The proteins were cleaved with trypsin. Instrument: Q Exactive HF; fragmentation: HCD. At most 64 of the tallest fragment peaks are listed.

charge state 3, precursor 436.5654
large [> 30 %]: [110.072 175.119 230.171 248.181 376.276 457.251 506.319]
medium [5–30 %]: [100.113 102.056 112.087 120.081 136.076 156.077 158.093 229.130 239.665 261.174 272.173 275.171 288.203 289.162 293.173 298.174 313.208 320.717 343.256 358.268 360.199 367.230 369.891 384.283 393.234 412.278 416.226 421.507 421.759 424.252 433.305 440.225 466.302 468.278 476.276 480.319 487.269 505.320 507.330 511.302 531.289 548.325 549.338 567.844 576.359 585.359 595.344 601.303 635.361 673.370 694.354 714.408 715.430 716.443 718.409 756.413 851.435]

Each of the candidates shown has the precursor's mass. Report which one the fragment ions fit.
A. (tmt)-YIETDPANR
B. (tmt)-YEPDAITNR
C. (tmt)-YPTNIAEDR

A. How many b and y ions does each candidate match? 9 for A, 3 for B and 2 for C.

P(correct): 99%
Assigned peaks: 175.12 is y1+ +R | 289.16 is y2+ +N | 360.20 is y3+ +A | 457.25 is y4+ +P | 229.13 is y4++ | 393.23 is b1+ +(tmt)-Y | 506.32 is b2+ +I | 635.36 is b3+ +E | 851.44 is b5+ +TD | 158.09 is y1-NH3+ | 440.23 is y4-NH3+ | 102.06 is imm(E) | 112.09 is imm(R-NH3) | 136.08 is imm(Y) | 230.17 is tag ion